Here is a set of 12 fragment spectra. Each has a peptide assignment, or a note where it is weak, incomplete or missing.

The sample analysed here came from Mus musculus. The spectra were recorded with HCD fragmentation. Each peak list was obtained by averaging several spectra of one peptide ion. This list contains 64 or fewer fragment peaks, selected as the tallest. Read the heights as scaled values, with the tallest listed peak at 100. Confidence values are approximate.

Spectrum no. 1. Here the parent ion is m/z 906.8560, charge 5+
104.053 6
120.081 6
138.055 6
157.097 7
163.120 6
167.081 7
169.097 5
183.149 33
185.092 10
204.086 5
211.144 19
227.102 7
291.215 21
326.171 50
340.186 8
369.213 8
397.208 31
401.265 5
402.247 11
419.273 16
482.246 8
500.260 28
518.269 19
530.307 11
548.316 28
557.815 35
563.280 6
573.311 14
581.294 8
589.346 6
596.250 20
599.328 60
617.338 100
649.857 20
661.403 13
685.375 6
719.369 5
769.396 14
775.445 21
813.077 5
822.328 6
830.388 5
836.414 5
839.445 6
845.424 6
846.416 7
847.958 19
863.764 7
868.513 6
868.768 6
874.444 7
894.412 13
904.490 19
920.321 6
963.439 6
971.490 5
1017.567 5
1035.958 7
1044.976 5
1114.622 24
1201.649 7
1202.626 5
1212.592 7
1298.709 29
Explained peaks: y1 +K[iTRAQ4plex] at 291.215, y2 +Q at 419.273, y3 +E at 548.316, y4 +L at 661.403, y5 +N at 775.445, y6 +E at 904.490, y7 +L at 1017.567, y8 +P at 1114.622, y8++ at 557.815, y9 +S at 1201.649, y10 +P at 1298.709, y10++ at 649.857, y11++ +A at 685.375, y14++ +PID at 847.958, b4 at 518.269, b5 +V at 617.338, y2-H2O at 401.265, y2-NH3 at 402.247, y3-H2O at 530.307, y14-NH3++ at 839.445, b4-H2O at 500.260, b5-H2O at 599.328, a5 at 589.346, int PS-CO at 157.097, int PS-H2O at 167.081, int AP at 169.097, int LP-CO at 183.149, int PS at 185.092, int LP at 211.144, int PE at 227.102, int EPV at 326.171, int PLE at 340.186, int PIDA at 397.208, int PIDAPS at 581.294, Imm-M at 104.053
Call: [iTRAQ4plex]-GQSTVPPC[Carbamidomethyl]TAS[Phospho]PEPVK[iTRAQ4plex]AAEQMSTLPIDAPSPLENLEQK[iTRAQ4plex] (60%); else [iTRAQ4plex]-GQSTVPPC[Carbamidomethyl]T[Phospho]ASPEPVK[iTRAQ4plex]AAEQMSTLPIDAPSPLENLEQK[iTRAQ4plex] (20%); else [iTRAQ4plex]-GQSTVPPC[Carbamidomethyl]TASPEPVK[iTRAQ4plex]AAEQMS[Phospho]TLPIDAPSPLENLEQK[iTRAQ4plex] (5%)

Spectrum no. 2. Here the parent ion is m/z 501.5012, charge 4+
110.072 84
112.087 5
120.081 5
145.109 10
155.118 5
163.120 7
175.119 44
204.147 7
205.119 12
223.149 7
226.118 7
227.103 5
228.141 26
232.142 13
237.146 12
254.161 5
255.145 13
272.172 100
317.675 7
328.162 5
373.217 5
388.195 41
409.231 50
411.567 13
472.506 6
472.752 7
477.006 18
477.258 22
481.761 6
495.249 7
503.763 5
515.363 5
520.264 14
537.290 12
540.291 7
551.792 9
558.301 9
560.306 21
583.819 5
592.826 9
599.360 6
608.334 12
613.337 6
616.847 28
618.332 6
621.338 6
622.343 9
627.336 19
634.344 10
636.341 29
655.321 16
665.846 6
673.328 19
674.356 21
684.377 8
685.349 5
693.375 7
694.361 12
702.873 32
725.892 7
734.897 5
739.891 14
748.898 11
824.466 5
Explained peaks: y1 +R at 175.119, y2 +P at 272.172, y3 +H at 409.231, y3++ at 205.119, y4 +Q at 537.290, y5 +P at 634.344, y5++ at 317.675, y8++ +RES at 503.763, y9++ +L at 560.306, y10++ +L at 616.847, y10+++ at 411.567, y11++ +D at 674.356, y12++ +G at 702.873, b1 +[iTRAQ4plex]-S at 232.142, y2-H2O at 254.161, y2-NH3 at 255.145, y4-NH3 at 520.264, y8-NH3++ at 495.249, y9-NH3++ at 551.792, y10-NH3++ at 608.334, y11-NH3++ at 665.846, y12-NH3++ at 694.361, b3-H3PO4 at 388.195, b5-H3PO4 at 558.301, b6-H3PO4 at 673.328, b10-H3PO4++ at 592.826, b11-H3PO4++ at 636.341, b13-H3PO4++ at 748.898, a1 at 204.147, parent-H3PO4++++ at 477.006, int PQ at 226.118, Imm-H at 110.072, Imm-R-NH3 at 112.087, tag ion at 145.109, parent-H3PO4++++ M+1 at 477.258
Call: [iTRAQ4plex]-SS[Phospho]SLGDLLRESPQHPR (55%); else [iTRAQ4plex]-SSS[Phospho]LGDLLRESPQHPR (40%); else [iTRAQ4plex]-S[Phospho]SSLGDLLRESPQHPR (5%)

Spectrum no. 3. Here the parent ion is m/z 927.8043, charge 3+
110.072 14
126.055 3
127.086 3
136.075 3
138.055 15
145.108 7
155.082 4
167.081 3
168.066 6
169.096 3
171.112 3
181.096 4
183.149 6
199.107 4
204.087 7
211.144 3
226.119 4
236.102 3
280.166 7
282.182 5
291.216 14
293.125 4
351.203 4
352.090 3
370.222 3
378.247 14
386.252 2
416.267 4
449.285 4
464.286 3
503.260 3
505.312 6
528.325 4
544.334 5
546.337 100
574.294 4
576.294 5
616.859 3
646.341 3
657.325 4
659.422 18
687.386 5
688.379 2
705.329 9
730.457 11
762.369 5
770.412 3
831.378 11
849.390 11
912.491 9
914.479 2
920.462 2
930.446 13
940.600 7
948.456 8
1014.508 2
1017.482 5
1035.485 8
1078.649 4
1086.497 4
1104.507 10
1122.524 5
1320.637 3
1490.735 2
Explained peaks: y1 +K[iTRAQ4plex] at 291.216, y2 +S at 378.247, y3 +A at 449.285, y4 +P at 546.337, y5 +I at 659.422, y6 +A at 730.457, y8 +PL at 940.600, y11++ +PSS[Phospho] at 646.341, b3 +[iTRAQ4plex]-LSA at 416.267, b4 +C[Carbamidomethyl] at 576.294, b5 +E at 705.329, b6 +G at 762.369, b7 +S at 849.390, b8 +V at 948.456, b9 +S at 1035.485, b10 +S at 1122.524, b12 +PT at 1320.637, b14 +LG at 1490.735, y4-H2O at 528.325, y9-H3PO4++ at 505.312, b7-H2O at 831.378, b8-H2O at 930.446, b9-H2O at 1017.482, b10-H2O at 1104.507, a8 at 920.462, int GP-CO at 127.086, int GP at 155.082, int PA at 169.096, int LG at 171.112, int PT-H2O at 181.096, int PL-CO at 183.149, int PT at 199.107, int PL at 211.144, int PLA at 282.182, int PSS[Phospho] at 352.090, tag ion at 145.108
Call: [iTRAQ4plex]-LSAC[Carbamidomethyl]EGSVSSPTLGPSS[Phospho]PLAIPASK[iTRAQ4plex] (85%); else [iTRAQ4plex]-LSAC[Carbamidomethyl]EGSVSSPTLGPS[Phospho]SPLAIPASK[iTRAQ4plex] (10%)

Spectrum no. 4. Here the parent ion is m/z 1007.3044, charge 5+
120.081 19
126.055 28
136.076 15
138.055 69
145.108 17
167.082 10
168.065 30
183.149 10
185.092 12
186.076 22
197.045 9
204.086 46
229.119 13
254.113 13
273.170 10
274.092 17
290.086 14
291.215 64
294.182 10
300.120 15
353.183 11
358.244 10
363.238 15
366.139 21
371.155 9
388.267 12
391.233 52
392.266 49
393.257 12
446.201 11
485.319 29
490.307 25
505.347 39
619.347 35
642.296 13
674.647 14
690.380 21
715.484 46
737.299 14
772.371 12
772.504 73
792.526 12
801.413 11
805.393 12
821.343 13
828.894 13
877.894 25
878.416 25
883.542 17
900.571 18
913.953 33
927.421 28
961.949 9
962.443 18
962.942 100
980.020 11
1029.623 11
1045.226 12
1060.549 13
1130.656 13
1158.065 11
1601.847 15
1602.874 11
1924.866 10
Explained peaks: y1 +K[iTRAQ4plex] at 291.215, y2 +T at 392.266, y3 +L at 505.347, y5 +PI at 715.484, y5++ at 358.244, y6 +G at 772.504, y7 +Q at 900.571, y8 +E at 1029.623, y9 +T at 1130.656, y14 at 1601.847, b3 +[iTRAQ4plex]-GED at 446.201, b11++ at 737.299, b13++ +PA at 821.343, b14++ +I at 877.894, b15++ +V at 927.421, b16 +A at 1924.866, b16++ at 962.942, b20++ at 1158.065, y7-NH3 at 883.542, b13-H3PO4++ at 772.371, b14-H3PO4++ at 828.894, b16-H3PO4++ at 913.953, int PS-H2O at 167.082, int PS at 185.092, int VE at 229.119, int PPV at 294.182, int PSD at 300.120, int PSDA at 371.155, int PPPV at 391.233, int PPPVV at 490.307, int PPPVVE at 619.347, Imm-F at 120.081, tag ion at 145.108, y14 M+1 at 1602.874
Call: [iTRAQ4plex]-GEDS[Phospho]AEESDGK[iTRAQ4plex]PAIVAPPPVVEAVSNPSSVFPSDATTEQGPILTK[iTRAQ4plex] (75%); else [iTRAQ4plex]-GEDSAEES[Phospho]DGK[iTRAQ4plex]PAIVAPPPVVEAVSNPSSVFPSDATTEQGPILTK[iTRAQ4plex] (15%)

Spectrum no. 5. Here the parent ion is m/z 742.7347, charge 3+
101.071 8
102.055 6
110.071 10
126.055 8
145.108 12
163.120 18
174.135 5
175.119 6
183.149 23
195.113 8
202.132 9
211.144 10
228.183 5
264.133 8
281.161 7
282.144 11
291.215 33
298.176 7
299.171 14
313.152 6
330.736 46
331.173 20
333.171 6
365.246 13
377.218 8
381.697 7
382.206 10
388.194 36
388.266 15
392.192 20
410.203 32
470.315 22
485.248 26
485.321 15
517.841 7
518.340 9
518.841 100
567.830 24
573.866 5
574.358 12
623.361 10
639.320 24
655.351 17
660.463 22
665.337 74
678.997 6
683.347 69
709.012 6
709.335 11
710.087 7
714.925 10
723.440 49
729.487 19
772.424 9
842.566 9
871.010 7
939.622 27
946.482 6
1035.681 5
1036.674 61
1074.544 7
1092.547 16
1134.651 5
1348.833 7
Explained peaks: y1 +K[iTRAQ4plex] at 291.215, y3 +PK[iTRAQ4plex] at 660.463, y3++ at 330.736, y7 at 1134.651, y7++ at 567.830, y11++ at 772.424, b1 +[iTRAQ4plex]-G at 202.132, b2 +E at 331.173, b3 +G at 388.194, b4 +P at 485.248, b6 +PT at 683.347, b10 at 1092.547, y4-H3PO4 at 729.487, y4-H3PO4++ at 365.246, y5-H3PO4 at 842.566, y6-H3PO4 at 939.622, y6-H3PO4++ at 470.315, y7-H3PO4 at 1036.674, y7-H3PO4++ at 518.841, y10-H3PO4 at 1348.833, y11-H3PO4++ at 723.440, y14-H3PO4++ at 871.010, b6-H2O at 665.337, b9-H2O at 946.482, b10-H2O at 1074.544, a1 at 174.135, a6 at 655.351, int PL-CO at 183.149, int PP at 195.113, int PL at 211.144, int PPS-H2O at 264.133, int PPS at 282.144, int PSQ at 313.152, int PPSQ at 410.203, Imm-Q at 101.071, Imm-E at 102.055, tag ion at 145.108
Call: [iTRAQ4plex]-GEGPPTPPSQPPLS[Phospho]PK[iTRAQ4plex]K[iTRAQ4plex] (99%)

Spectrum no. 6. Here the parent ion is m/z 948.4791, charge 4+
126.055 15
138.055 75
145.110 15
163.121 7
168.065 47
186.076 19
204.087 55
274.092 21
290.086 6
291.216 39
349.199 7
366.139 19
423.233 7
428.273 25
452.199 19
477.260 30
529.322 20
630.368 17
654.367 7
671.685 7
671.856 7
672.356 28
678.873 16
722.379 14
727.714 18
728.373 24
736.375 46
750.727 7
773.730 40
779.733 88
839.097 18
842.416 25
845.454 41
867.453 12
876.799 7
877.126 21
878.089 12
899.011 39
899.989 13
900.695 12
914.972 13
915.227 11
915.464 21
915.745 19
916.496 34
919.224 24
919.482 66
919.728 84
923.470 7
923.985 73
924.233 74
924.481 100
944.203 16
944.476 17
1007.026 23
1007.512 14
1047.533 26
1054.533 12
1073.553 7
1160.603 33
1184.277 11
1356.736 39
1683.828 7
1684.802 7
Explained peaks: y1 +K[iTRAQ4plex] at 291.216, y2 +H at 428.273, y3 +T at 529.322, y4 +T at 630.368, y6 +SQ at 845.454, y6++ at 423.233, y7 +A at 916.496, y8 +M at 1047.533, y9 +I at 1160.603, y11 +PV at 1356.736, y11++ at 678.873, y17++ at 1054.533, b2 +[iTRAQ4plex]-GF at 349.199, b3 +Q at 477.260, b11++ at 671.856, b12++ +E at 736.375, b14 +PD at 1683.828, b14++ at 842.416, b16++ +GK[iTRAQ4plex] at 1007.026, b16+++ at 671.685, b18+++ +PA at 727.714, b23+++ at 915.464, parent-H3PO4++++ at 923.985, tag ion at 145.110, parent-H3PO4++++ M+1 at 924.233, parent-H3PO4++++ M+2 at 924.481, b16++ M+1 at 1007.512
Call: [iTRAQ4plex]-GFQPSRPTAQQEPDGK[iTRAQ4plex]PASS[Phospho]PVIMASQTTHK[iTRAQ4plex] (85%); else [iTRAQ4plex]-GFQPSRPTAQQEPDGK[iTRAQ4plex]PAS[Phospho]SPVIMASQTTHK[iTRAQ4plex] (10%)

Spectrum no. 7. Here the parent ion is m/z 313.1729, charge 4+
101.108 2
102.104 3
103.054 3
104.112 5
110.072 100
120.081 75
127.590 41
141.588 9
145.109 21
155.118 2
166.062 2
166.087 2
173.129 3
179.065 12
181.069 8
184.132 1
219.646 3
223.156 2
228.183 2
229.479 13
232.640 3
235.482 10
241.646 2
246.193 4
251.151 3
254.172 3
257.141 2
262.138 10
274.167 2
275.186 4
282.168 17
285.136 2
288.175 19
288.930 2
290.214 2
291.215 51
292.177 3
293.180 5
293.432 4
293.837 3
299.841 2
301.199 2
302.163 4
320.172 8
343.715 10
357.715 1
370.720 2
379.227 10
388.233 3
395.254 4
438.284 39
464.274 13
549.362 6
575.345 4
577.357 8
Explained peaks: y1 +K[iTRAQ4plex] at 291.215, y2 +F at 438.284, y2++ at 219.646, y3 +H at 575.345, y3++ at 288.175, b1 +[iTRAQ4plex]-H at 282.168, b1++ at 141.588, b2 +I at 395.254, y5-H3PO4++ at 379.227, b3-H3PO4 at 464.274, b3-H3PO4++ at 232.640, b4-H3PO4 at 577.357, b5-H3PO4++ at 357.715, a1 at 254.172, int IH-CO at 223.156, int IH at 251.151, int HF-CO at 257.141, int HF at 285.136, Imm-H at 110.072, Imm-F at 120.081, tag ion at 145.109
Call: [iTRAQ4plex]-HIS[Phospho]IHFK[iTRAQ4plex] (99%)

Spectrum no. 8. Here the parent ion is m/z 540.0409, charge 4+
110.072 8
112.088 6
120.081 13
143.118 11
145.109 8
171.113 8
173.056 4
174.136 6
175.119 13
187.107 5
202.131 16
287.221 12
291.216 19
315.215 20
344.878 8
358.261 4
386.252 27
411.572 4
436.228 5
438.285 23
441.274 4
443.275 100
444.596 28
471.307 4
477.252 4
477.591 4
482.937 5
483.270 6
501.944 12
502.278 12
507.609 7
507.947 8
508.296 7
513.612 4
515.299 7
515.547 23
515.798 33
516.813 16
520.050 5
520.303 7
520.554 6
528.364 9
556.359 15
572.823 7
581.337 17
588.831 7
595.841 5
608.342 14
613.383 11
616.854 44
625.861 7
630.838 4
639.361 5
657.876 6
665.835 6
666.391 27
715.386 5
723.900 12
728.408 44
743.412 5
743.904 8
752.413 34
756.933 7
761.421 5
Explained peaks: y1 +R at 175.119, y3 +FN at 436.228, y10+++ at 477.252, b1 +[iTRAQ4plex]-G at 202.131, b2 +I at 315.215, b3 +A at 386.252, b4 +G at 443.275, b5 +L at 556.359, b6 +G at 613.383, b7 +D at 728.408, y7-H3PO4++ at 516.813, y8-H3PO4++ at 581.337, y9-H3PO4++ at 616.854, y10-H3PO4++ at 666.391, y11-H3PO4++ at 723.900, y12-H3PO4++ at 752.413, a1 at 174.136, a2 at 287.221, a3 at 358.261, a5 at 528.364, parent-H3PO4++++ at 515.547, int GL-CO at 143.118, int GL at 171.113, int GD at 173.056, Imm-R-NH3 at 112.088, Imm-F at 120.081, tag ion at 145.109, y10+++ M+1 at 477.591, parent-H3PO4++++ M+1 at 515.798
Call: [iTRAQ4plex]-GIAGLGDVAEVRK[iTRAQ4plex]S[Phospho]FNR (99%)

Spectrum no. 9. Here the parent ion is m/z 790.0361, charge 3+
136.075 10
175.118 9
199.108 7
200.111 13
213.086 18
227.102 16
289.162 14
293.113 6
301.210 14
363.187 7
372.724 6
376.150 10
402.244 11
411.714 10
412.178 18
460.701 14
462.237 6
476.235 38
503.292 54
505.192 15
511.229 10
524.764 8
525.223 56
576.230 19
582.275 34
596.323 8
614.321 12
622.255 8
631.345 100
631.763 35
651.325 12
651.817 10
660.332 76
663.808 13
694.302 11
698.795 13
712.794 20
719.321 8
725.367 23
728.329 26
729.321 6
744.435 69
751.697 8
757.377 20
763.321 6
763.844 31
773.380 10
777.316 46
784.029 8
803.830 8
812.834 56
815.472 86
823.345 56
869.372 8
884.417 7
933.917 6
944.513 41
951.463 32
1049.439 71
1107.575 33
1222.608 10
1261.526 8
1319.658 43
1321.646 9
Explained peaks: y1 +R at 175.118, y2 +N at 289.162, y3 +L at 402.244, y4 +T at 503.292, y5 +Q at 631.345, y6 +I at 744.435, y6++ at 372.724, y7 +A at 815.472, y8 +E at 944.513, y9 +Y at 1107.575, y10 +D at 1222.608, y11 +P at 1319.658, y11++ at 660.332, y13++ +PE at 773.380, b1 +[iTRAQ4plex]-R at 301.210, b4 +PS[Phospho]E at 694.302, b5 +E at 823.345, b5++ at 412.178, b6++ +P at 460.701, b7 +E at 1049.439, b7++ at 525.223, b9 +PD at 1261.526, b10++ +Y at 712.794, b11++ +E at 777.316, b12++ +A at 812.834, b13++ +I at 869.372, y5-NH3 at 614.321, y11-H2O++ at 651.325, y11-NH3++ at 651.817, b4-H3PO4 at 596.323, b5-H3PO4 at 725.367, b5-H3PO4++ at 363.187, b6-H3PO4++ at 411.714, b7-H3PO4 at 951.463, b7-H3PO4++ at 476.235, b8-H3PO4++ at 524.764, b9-H3PO4++ at 582.275, b9-H2O++ at 622.255, b10-H3PO4++ at 663.808, b11-H3PO4++ at 728.329, b12-H3PO4++ at 763.844, b12-H2O++ at 803.830, b14-H3PO4++ at 884.417, parent-H3PO4+++ at 757.377, parent-H2O+++ at 784.029, int EP-CO at 199.108, int PD at 213.086, int EP at 227.102, int YE at 293.113, int PDY at 376.150, int EPDY at 505.192, int PDYEA at 576.230, Imm-Y at 136.075
Call: [iTRAQ4plex]-RPS[Phospho]EEPEPDYEAIQTLNR (99%)

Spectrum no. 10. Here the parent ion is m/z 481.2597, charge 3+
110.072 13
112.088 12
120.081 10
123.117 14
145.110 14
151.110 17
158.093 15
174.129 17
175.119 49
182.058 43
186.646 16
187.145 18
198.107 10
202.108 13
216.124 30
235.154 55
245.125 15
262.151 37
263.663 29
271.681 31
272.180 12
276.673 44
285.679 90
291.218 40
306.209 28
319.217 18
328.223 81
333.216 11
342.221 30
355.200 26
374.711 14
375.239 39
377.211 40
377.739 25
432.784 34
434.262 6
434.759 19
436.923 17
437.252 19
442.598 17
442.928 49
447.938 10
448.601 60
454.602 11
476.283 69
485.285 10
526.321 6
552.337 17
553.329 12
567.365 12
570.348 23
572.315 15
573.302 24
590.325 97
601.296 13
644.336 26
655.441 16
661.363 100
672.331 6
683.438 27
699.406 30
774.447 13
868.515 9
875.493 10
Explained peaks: y1 +R at 175.119, y2 +S at 262.151, y3 +L at 375.239, y4 +T at 476.283, y5 +N at 590.325, y6 +A at 661.363, y7 +L at 774.447, y8 +T at 875.493, b1++ +[iTRAQ4plex]-R at 151.110, y1-NH3 at 158.093, y2-NH3 at 245.125, y5-H2O at 572.315, y5-NH3 at 573.302, y6-NH3 at 644.336, b3-H3PO4++ at 235.154, b4-H3PO4 at 570.348, b4-H3PO4++ at 285.679, b5-H3PO4 at 683.438, b5-H3PO4++ at 342.221, b6-H3PO4++ at 377.739, b7-H3PO4 at 868.515, b7-H3PO4++ at 434.759, b8-H3PO4++ at 485.285, parent-H3PO4+++ at 448.601, Imm-R-NH3 at 112.088, tag ion at 145.110
Call: [iTRAQ4plex]-RVS[Phospho]TLANTLSR (98%)

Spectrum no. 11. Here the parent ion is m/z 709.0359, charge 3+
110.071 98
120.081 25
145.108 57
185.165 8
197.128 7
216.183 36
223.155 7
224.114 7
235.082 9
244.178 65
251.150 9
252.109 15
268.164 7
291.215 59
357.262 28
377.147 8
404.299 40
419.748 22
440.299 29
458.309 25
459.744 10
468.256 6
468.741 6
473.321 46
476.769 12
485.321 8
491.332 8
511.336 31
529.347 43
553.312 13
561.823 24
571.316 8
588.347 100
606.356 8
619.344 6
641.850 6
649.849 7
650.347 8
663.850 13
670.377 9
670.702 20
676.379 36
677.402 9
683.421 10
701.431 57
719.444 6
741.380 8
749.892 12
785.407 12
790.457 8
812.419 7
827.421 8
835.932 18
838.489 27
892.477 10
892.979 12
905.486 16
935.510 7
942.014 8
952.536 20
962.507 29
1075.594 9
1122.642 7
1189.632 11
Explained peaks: y1 +K[iTRAQ4plex] at 291.215, y2 +L at 404.299, y6++ at 468.741, b1 +[iTRAQ4plex]-V at 244.178, b2 +I at 357.262, b3 +T at 458.309, b4 +A at 529.347, b6 +FN at 790.457, b7 +D at 905.486, b8 +G at 962.507, b9 +L at 1075.594, b10 +N at 1189.632, b11++ +H at 663.850, y3-H3PO4 at 473.321, y4-H3PO4 at 588.347, y5-H3PO4 at 701.431, y6-H3PO4 at 838.489, y6-H3PO4++ at 419.748, y7-H3PO4 at 952.536, y7-H3PO4++ at 476.769, y9-H3PO4 at 1122.642, y9-H3PO4++ at 561.823, y12-H3PO4++ at 749.892, y13-H3PO4++ at 785.407, y14-H3PO4++ at 835.932, y15-H3PO4++ at 892.477, b3-H2O at 440.299, b4-H2O at 511.336, b14-H3PO4++ at 812.419, a1 at 216.183, parent-H3PO4+++ at 676.379, int HL-CO at 223.155, int NH-CO at 224.114, int HL at 251.150, int NH at 252.109, int FND at 377.147, Imm-H at 110.071, Imm-F at 120.081, tag ion at 145.108, y15-H3PO4++ M+1 at 892.979
Call: [iTRAQ4plex]-VITAFNDGLNHLDS[Phospho]LK[iTRAQ4plex] (99%)

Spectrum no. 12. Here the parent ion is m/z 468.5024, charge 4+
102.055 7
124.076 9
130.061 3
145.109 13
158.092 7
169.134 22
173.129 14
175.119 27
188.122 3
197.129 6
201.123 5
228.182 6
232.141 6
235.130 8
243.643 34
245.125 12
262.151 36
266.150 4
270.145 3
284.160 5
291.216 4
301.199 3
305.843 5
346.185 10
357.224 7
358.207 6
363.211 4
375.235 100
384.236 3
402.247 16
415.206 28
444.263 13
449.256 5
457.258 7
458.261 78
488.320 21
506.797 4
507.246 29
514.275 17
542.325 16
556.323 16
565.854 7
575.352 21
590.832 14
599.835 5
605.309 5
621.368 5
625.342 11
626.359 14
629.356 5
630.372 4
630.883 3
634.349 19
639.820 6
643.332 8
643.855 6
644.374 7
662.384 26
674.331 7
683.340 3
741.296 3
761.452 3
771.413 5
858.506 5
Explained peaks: y1 +R at 175.119, y2 +S at 262.151, y3 +L at 375.235, y3++ at 188.122, y4 +L at 488.320, y5 +S at 575.352, y6 +S at 662.384, y7 +V at 761.452, y8 +P at 858.506, y9++ +K[iTRAQ4plex] at 565.854, y10++ +E at 630.372, b1 +[iTRAQ4plex]-S at 232.141, b2 +N at 346.185, b5 +S[Phospho]VE at 741.296, b6++ +K[iTRAQ4plex] at 507.246, b8++ +PV at 605.309, y1-NH3 at 158.092, y2-NH3 at 245.125, y3-H2O at 357.224, y3-NH3 at 358.207, y6-H2O at 644.374, y10-H2O++ at 621.368, b3-H3PO4 at 415.206, b4-H3PO4 at 514.275, b6-H3PO4++ at 458.261, b8-H3PO4++ at 556.323, b9-H3PO4++ at 599.835, b9-H2O++ at 639.820, b10-H2O++ at 683.340, int PV-CO at 169.134, int SL-CO at 173.129, int PV at 197.129, int SL at 201.123, int PVS-H2O at 266.150, int PVS at 284.160, int EK[iTRAQ4plex]-H2O at 384.236, int EK[iTRAQ4plex] at 402.247, Imm-E at 102.055, tag ion at 145.109, y10++ M+1 at 630.883
Call: [iTRAQ4plex]-SNS[Phospho]VEK[iTRAQ4plex]PVSSLLSR (98%)